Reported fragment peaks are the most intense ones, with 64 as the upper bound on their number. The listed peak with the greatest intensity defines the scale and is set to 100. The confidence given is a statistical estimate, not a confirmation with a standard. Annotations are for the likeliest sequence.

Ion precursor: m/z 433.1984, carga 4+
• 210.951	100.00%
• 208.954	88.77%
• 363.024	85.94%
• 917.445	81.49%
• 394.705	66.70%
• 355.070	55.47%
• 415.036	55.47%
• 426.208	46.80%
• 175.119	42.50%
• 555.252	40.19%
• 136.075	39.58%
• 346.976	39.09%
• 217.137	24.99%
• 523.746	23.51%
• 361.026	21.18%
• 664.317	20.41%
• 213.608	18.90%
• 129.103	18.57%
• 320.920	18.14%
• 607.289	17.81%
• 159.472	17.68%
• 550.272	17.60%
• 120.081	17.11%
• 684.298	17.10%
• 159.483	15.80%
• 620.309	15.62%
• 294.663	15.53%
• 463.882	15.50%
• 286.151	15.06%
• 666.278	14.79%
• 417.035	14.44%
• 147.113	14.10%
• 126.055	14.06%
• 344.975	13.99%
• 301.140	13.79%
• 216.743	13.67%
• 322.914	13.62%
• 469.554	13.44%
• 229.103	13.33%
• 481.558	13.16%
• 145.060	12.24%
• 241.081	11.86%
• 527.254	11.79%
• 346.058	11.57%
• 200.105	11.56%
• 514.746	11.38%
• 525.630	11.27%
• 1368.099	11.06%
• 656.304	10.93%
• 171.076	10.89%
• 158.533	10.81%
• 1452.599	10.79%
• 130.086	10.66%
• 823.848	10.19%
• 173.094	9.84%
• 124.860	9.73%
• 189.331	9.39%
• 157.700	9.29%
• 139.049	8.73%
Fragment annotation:
- 175.119: y1 +R
- 294.663: y4 2+ +QER
- 394.705: y6 2+ +AE
- 917.445: y7 +E
- 523.746: y8 2+ +E
- 426.208: b4
- 213.608: b4 2+
- 555.252: b5 +E
- 684.298: b6 +E
- 286.151: y4-NH3 2+
- 514.746: y8-H2O 2+
- 666.278: b6-H2O
- 171.076: a2
- 527.254: a5
- 656.304: a6
Top candidate: (-18.01)-ESAREEEEAEQERR
Chance of being right: 75%
Competing matches: something else (confidence 25%)
Precursor neutral mass: 1728.764 Da

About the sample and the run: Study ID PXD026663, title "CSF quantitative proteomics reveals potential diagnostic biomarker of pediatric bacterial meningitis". Organism of origin: Homo sapiens. Experimental condition: material: cerebrospinal fluid. Digestion enzyme: trypsin. Spectra from Q Exactive. These are deconvoluted peaks, so an ion of higher charge, the precursor included, can appear at its 1+ m/z.